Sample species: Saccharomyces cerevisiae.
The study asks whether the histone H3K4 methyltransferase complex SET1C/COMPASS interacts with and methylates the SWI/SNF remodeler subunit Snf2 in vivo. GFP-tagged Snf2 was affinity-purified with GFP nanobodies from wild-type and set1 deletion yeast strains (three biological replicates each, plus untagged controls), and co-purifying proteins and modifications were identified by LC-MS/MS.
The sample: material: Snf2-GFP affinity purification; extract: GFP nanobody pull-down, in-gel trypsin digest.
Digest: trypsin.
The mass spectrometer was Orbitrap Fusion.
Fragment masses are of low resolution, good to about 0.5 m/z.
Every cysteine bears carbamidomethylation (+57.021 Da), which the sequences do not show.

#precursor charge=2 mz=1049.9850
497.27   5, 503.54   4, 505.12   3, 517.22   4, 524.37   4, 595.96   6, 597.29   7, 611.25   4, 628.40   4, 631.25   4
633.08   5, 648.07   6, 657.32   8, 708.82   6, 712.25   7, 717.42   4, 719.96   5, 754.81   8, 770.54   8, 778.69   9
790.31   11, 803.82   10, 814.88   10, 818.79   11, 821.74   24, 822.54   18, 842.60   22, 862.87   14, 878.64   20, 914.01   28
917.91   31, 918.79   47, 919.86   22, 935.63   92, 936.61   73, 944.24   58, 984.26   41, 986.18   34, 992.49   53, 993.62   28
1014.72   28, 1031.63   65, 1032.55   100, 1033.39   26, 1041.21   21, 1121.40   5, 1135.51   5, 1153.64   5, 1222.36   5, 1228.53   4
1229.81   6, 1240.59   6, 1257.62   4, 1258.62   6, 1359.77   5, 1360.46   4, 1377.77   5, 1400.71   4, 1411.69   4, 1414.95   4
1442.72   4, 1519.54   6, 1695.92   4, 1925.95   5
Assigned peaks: 657.32 -> y7, 1153.64 -> y12, 1377.77 -> y14 +HS, 1257.62 -> b13, 1442.72 -> b15 +GQ, 790.31 -> b16²⁺ +H, 818.79 -> b17²⁺ +G, 862.87 -> b18²⁺ +S, 1135.51 -> y12-H2O, 1359.77 -> y14-H2O, 1360.46 -> y14-NH3, 708.82 -> y15-H2O²⁺, 524.37 -> a6, 842.60 -> y9 or b9-NH3, 1041.21 -> precursor-H2O²⁺
Match: GRHGSGLGHSSSHGQHGSGSGR
Probability correct: 90%
PTMs: none | Chemical formula: C81H127N37O30 | Theoretical neutral mass: 2097.9550 Da | Organism: Homo sapiens